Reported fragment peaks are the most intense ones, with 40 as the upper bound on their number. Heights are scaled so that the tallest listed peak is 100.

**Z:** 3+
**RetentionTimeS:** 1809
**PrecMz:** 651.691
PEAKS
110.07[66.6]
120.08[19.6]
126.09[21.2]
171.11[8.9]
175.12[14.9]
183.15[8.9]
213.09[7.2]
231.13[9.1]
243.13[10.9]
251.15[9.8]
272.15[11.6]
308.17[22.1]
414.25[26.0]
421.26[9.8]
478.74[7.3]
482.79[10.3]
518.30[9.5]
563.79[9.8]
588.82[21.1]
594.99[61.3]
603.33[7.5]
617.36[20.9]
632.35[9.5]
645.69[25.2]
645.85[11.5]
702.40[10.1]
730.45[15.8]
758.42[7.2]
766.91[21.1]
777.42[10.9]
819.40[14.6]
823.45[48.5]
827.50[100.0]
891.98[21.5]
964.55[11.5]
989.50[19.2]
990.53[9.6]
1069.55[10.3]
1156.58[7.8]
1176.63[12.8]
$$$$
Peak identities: y1 (175.12), y4 (518.30), y5 (617.36), y6 (730.45), y7 (827.50), y7++ (414.25), y8 (964.55), y8++ (482.79), y10 (1176.63), y10++ (588.82), y11++ (645.85), y13++ (766.91), y14++ (823.45), y15++ (891.98), y15+++ (594.99), b1 (171.11), b2 (308.17), b3 (421.26), b6 (777.42), b8 (989.50), b9++ (563.79), p-H2O+++ (645.69), internal PD (213.09), internal LE (243.13), internal HL (251.15), imm(H) (110.07)
Best hit: (+42.01)-KHLEINPDHPIVETLR, near certain
Modified residues: acetylation on the N-terminus | Chemical formula: C87H141N25O26 | Explained intensity: 80% | From protein: Heat shock protein HSP 90-beta (HSP90AB1, P08238) | Position in protein: 624-639 | Taxon: Homo sapiens | Order not fixed by the main ion series: E4-I5, P7-D8, E13-L15

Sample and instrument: The sample is from Homo sapiens. Proteolytic enzyme: trypsin. The experiment used HCD for fragmentation.